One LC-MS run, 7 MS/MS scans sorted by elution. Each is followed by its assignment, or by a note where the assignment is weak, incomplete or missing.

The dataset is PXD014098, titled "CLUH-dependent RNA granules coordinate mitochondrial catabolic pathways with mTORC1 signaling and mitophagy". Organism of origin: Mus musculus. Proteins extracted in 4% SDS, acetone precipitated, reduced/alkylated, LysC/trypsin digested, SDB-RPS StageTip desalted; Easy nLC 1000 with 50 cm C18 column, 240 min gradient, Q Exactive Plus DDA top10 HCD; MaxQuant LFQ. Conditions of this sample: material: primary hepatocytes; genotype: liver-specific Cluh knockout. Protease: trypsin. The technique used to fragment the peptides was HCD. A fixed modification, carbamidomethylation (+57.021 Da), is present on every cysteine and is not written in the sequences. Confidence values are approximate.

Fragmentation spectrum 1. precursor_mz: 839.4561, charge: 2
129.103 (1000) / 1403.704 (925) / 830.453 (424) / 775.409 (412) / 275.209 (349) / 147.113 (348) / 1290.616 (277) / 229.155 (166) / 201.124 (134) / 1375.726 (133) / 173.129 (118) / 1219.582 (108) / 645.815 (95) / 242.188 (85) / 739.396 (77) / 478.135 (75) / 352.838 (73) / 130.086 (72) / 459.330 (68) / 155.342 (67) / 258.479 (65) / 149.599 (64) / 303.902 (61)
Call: SIESETVRTSEAIKK
Conf.: 90%
Fragment ions: 147.113 -> y1; 275.209 -> y2; 459.330 -> y4; 739.396 -> y13++; 201.124 -> b2; 1219.582 -> b11; 1290.616 -> b12; 645.815 -> b12++; 1403.704 -> b13; 129.103 -> y1-H2O; 130.086 -> y1-NH3; 173.129 -> a2; 830.453 -> precursor-H2O++; 242.188 -> internal IK

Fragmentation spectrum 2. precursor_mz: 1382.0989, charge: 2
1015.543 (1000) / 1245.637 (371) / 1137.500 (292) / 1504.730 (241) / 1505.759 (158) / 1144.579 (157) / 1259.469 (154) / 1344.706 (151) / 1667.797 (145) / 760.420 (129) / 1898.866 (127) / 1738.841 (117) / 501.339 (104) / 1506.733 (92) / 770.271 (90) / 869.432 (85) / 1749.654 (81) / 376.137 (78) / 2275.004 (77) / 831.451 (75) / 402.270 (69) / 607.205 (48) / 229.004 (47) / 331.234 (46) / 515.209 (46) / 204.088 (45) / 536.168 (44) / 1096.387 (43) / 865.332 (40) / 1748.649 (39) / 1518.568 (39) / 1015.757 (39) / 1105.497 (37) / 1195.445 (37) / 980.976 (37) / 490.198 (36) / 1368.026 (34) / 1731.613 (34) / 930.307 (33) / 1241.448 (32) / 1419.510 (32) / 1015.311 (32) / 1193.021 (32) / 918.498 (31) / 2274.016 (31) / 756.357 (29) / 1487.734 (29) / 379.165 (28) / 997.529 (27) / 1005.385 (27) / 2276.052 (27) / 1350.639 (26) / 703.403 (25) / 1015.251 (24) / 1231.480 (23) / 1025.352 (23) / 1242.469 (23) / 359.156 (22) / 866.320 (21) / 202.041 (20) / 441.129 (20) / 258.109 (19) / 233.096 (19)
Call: MTEQPM[Oxidation]MCAYCVTEPSAGSDVAAIK
Conf.: 70%
Competing matches: MTEQPMM[Oxidation]CAYCVTEPSAGSDVAAIK (confidence 25%)
Fragment ions (top candidate): 331.234 -> y3; 402.270 -> y4; 501.339 -> y5; 703.403 -> y7; 760.420 -> y8; 831.451 -> y9; 918.498 -> y10; 1015.543 -> y11; 1144.579 -> y12; 1245.637 -> y13; 1344.706 -> y14; 1504.730 -> y15; 1667.797 -> y16; 1738.841 -> y17; 1898.866 -> y18; 2274.016 -> y21; 1137.500 -> y21++; 233.096 -> b2; 490.198 -> b4; 865.332 -> b7; 1025.352 -> b8; 1096.387 -> b9; 1259.469 -> b10; 1419.510 -> b11; 1518.568 -> b12; 1748.649 -> b14; 997.529 -> y11-H2O; 1487.734 -> y15-NH3; 1105.497 -> y21-CH4SO++; 1193.021 -> y22-NH3++; 1241.448 -> b10-H2O; 1731.613 -> b14-NH3; 258.109 -> internal EQ; 359.156 -> internal TEQ; 376.137 -> internal PM[Oxidation]M; 515.209 -> internal PSAGSD; 536.168 -> internal PM[Oxidation]MC; 607.205 -> internal PM[Oxidation]MCA; 770.271 -> internal PM[Oxidation]MCAY; 1749.654 -> b14 isotope; 2275.004 -> y21 isotope

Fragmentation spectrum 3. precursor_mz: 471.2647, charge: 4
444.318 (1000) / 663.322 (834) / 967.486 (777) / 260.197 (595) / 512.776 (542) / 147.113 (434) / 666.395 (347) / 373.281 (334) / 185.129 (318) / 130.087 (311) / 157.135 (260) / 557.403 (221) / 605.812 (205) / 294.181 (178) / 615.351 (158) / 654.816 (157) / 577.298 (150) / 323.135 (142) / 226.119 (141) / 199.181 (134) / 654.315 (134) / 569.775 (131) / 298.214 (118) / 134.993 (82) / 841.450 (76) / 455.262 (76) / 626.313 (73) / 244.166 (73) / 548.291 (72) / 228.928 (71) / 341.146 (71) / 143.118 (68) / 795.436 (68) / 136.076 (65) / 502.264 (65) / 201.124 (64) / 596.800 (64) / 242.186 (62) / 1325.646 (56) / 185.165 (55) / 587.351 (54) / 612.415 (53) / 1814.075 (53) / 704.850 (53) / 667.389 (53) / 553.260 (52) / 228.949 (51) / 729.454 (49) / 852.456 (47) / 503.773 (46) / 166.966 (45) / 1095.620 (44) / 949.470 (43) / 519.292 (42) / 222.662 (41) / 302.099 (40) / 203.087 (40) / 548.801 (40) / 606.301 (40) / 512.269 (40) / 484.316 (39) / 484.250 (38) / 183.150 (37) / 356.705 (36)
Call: DDKPIRALDEGDIALLK
Conf.: 99%
Fragment ions: 147.113 -> y1; 260.197 -> y2; 373.281 -> y3; 444.318 -> y4; 222.662 -> y4++; 557.403 -> y5; 729.454 -> y7; 455.262 -> b8++; 512.776 -> b9++; 577.298 -> b10++; 605.812 -> b11++; 1325.646 -> b12; 663.322 -> b12++; 130.087 -> y1-NH3; 242.186 -> y2-H2O; 341.146 -> b3-H2O; 503.773 -> b9-H2O++; 596.800 -> b11-H2O++; 654.315 -> b12-H2O++; 157.135 -> internal AL-CO; 185.129 -> internal AL; 298.214 -> internal IAL; 302.099 -> internal DEG; 666.395 -> internal PIRALD; 654.816 -> b12-H2O++ isotope

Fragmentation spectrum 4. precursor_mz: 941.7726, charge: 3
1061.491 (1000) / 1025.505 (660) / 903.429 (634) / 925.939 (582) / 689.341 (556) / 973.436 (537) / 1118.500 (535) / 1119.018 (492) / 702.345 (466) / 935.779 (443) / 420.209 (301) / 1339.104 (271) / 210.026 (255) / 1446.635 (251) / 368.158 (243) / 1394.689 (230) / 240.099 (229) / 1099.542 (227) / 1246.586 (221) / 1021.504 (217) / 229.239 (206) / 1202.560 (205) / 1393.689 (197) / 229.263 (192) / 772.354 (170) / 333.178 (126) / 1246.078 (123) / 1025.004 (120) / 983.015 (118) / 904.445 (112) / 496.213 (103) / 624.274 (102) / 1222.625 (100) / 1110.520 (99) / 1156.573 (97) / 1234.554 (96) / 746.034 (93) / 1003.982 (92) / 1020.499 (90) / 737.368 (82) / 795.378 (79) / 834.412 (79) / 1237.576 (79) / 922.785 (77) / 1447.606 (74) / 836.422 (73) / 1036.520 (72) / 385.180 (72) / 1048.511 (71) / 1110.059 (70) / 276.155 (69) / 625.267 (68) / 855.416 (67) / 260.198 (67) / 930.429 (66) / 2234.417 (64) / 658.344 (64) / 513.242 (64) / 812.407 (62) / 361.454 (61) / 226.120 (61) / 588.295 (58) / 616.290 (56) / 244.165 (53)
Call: DSWAERLDFNPDRYLQDNPASGEK
Conf.: 90%
Fragment ions: 276.155 -> y2; 333.178 -> y3; 420.209 -> y4; 588.295 -> y6; 702.345 -> y7; 689.341 -> y12++; 795.378 -> y14++; 925.939 -> y16++; 903.429 -> y23+++; 973.436 -> b8; 1234.554 -> b10; 1446.635 -> b12; 1003.982 -> b16++; 1061.491 -> b17++; 1118.500 -> b18++; 1202.560 -> b20++; 1246.078 -> b21++; 1339.104 -> b23++; 1237.576 -> b21-NH3++; 935.779 -> precursor-H2O+++; 1246.586 -> b21++ isotope

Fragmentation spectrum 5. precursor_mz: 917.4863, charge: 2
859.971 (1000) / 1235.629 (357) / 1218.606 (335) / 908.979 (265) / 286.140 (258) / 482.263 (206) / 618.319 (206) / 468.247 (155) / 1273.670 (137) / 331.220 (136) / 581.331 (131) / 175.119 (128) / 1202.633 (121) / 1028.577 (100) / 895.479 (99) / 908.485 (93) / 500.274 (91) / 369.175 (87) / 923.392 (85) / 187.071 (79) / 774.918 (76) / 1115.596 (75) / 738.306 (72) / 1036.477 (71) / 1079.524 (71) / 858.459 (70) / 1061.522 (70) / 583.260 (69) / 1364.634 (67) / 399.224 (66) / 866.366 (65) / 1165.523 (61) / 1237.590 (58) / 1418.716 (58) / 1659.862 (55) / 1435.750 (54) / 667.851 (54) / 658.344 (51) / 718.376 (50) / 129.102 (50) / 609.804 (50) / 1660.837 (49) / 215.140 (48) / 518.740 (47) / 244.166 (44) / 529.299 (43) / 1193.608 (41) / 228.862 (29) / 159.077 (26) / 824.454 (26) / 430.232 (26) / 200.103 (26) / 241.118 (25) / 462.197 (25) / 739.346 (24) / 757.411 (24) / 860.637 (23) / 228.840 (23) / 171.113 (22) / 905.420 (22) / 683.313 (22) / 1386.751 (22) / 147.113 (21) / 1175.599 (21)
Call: DAVITVPAFFNQAERR
Conf.: 99%
Fragment ions: 175.119 -> y1; 331.220 -> y2; 1235.629 -> y10; 618.319 -> y10++; 667.851 -> y11++; 1435.750 -> y12; 718.376 -> y12++; 774.918 -> y13++; 824.454 -> y14++; 859.971 -> y15++; 187.071 -> b2; 286.140 -> b3; 399.224 -> b4; 500.274 -> b5; 1659.862 -> b15; 1218.606 -> y10-NH3; 609.804 -> y10-NH3++; 1418.716 -> y12-NH3; 482.263 -> b5-H2O; 581.331 -> b6-H2O; 159.077 -> a2; 908.485 -> precursor-H2O++; 908.979 -> precursor-NH3++; 171.113 -> internal AV; 200.103 -> internal QA; 215.140 -> internal IT

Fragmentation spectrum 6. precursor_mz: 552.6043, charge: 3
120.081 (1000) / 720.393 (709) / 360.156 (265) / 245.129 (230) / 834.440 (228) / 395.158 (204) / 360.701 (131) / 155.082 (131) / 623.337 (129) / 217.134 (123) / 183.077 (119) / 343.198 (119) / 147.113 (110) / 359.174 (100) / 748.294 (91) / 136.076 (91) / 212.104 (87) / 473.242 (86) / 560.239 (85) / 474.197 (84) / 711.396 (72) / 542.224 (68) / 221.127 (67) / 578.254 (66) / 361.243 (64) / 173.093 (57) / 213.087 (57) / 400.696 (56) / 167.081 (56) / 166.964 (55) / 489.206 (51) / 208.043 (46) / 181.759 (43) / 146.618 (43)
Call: EAETFPFNPFDLTK
Conf.: 90%
Fragment ions: 147.113 -> y1; 361.243 -> y3; 623.337 -> y5; 720.393 -> y6; 360.701 -> y6++; 834.440 -> y7; 578.254 -> b5; 183.077 -> b2-H2O; 560.239 -> b5-H2O; 173.093 -> a2; 212.104 -> internal NP; 217.134 -> internal FP-CO; 245.129 -> internal FP; 359.174 -> internal PFN; 360.156 -> internal PFD; 473.242 -> internal PFDL; 474.197 -> internal NPFD; 120.081 -> immonium F

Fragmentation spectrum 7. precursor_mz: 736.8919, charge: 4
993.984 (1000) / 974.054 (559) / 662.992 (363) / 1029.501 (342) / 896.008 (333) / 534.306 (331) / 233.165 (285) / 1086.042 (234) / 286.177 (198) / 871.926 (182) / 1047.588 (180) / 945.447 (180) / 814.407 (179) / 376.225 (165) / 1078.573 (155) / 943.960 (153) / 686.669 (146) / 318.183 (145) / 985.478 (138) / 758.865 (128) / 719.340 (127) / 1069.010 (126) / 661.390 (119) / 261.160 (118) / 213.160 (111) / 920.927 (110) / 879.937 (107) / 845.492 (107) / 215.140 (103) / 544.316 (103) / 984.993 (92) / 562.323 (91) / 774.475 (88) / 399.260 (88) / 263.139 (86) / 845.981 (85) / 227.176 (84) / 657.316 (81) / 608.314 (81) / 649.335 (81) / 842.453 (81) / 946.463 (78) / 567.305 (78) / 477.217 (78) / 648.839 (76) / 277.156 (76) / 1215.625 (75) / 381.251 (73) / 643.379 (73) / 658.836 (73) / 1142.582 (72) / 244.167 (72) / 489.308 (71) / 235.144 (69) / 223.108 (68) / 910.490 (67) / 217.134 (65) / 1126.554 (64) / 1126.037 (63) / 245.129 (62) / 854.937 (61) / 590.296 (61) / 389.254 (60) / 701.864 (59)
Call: SVVLYVILAPFDNEQSDLVHRISSDK
Conf.: 90%
Fragment ions: 842.453 -> y7; 814.407 -> y14++; 871.926 -> y15++; 945.447 -> y16++; 993.984 -> y17++; 662.992 -> y17+++; 1029.501 -> y18++; 686.669 -> y18+++; 1086.042 -> y19++; 1142.582 -> y20++; 286.177 -> b3; 399.260 -> b4; 562.323 -> b5; 661.390 -> b6; 774.475 -> b7; 985.478 -> y17-NH3++; 381.251 -> b4-H2O; 544.316 -> b5-H2O; 643.379 -> b6-H2O; 213.160 -> internal VL; 217.134 -> internal PF-CO; 227.176 -> internal IL; 235.144 -> internal YV-CO; 245.129 -> internal PF; 263.139 -> internal YV; 277.156 -> internal LY; 376.225 -> internal VLY; 489.308 -> internal LYVI